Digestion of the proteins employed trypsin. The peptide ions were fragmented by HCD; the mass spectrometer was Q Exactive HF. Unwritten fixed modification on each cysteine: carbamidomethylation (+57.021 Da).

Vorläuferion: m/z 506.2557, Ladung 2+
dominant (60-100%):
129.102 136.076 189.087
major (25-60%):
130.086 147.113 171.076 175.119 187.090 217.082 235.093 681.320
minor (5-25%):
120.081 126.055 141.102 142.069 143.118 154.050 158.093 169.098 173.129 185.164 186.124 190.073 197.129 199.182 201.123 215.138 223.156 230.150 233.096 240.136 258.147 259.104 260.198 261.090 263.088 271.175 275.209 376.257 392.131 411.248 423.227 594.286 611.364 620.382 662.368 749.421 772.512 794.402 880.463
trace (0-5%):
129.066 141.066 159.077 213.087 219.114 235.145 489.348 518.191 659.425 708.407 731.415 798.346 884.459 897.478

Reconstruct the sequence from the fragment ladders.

Precursor at m/z 506.2557 and 2+, hence neutral mass 1010.497 Da.

y series, read from the C-terminus, starting from water plus a proton (19.018):
y1 147.113: +128.095 = K
y2 275.209: +128.096 = K
y3 376.257: +101.048 = T
y5 620.382: +244.125 = a mass that would fit F + P, or L/I + M
y6 749.421: +129.039 = E
y7 880.463: +131.042 = M
From the final y ion to the full peptide (MH+): 131.04 = M

For the b series, read from the N-terminus and start from a proton (1.007):
b2 263.088: +262.081 = a mass that would fit D + F, or D + M(+15.99), or M + M
b3 392.131: +129.043 = E

From these steps alone: MME<244.125>TKK.

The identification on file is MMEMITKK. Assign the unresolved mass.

244.125 = MI (calculated 244.125)
Its calculated mass is 1010.496 Da, and the precursor gives 1010.497.

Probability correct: 99%
Peak assignments: 129.102 y1-H2O, 130.086 y1-NH3, 147.113 y1, 235.093 a2, 263.088 b2, 275.209 y2, 376.257 y3, 392.131 b3, 620.382 y5, 731.415 y6-H2O, 749.421 y6, 880.463 y7
Probable second peptide in the scan: SELSGNFEK [z=2] - 217.082 b2, 423.227 y3, 594.286 y5, 681.320 y6, 794.402 y7